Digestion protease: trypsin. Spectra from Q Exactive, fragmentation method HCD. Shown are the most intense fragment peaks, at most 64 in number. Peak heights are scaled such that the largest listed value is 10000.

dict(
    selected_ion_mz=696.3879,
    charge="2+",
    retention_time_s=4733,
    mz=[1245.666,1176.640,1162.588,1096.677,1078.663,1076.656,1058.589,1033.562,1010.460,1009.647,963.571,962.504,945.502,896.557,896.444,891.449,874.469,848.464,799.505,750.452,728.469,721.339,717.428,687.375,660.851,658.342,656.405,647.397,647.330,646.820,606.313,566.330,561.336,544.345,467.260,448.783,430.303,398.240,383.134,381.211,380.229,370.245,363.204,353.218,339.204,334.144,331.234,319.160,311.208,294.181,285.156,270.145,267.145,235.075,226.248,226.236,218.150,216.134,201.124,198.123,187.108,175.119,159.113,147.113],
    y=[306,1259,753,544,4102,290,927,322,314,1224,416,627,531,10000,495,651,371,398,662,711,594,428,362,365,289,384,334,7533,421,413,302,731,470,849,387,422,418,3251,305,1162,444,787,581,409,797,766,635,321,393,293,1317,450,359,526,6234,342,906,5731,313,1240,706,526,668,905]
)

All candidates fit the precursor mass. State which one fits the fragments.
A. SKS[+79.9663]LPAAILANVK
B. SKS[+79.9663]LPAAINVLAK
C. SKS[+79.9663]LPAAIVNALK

SKS[+79.9663]LPAAINVLAK, listed as B.

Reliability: probable, 95%
Identified fragments: 147.113 [y1+]; 198.123 [b2-H2O+]; 201.124 [y2-NH3+]; 216.134 [b2+]; 218.150 [y2+]; 285.156 [b3-H3PO4+]; 331.234 [y3+]; 353.218 [LPAA internal]; 383.134 [b3+]; 398.240 [b4-H3PO4+]; 430.303 [y4+]; 448.783 [y9++]; 467.260 [PAAIN internal]; 544.345 [y5+]; 566.330 [b6-H3PO4+]; 647.397 [precursor-H3PO4++]; 728.469 [y7+]; 750.452 [b8-H3PO4+]; 799.505 [y8+]; 896.557 [y9+]; 963.571 [b10-H3PO4+]; 1009.647 [y10+]; 1076.656 [b11-H3PO4+]; 1078.663 [y11-H3PO4+]; 1176.640 [y11+]; 1245.666 [b12+]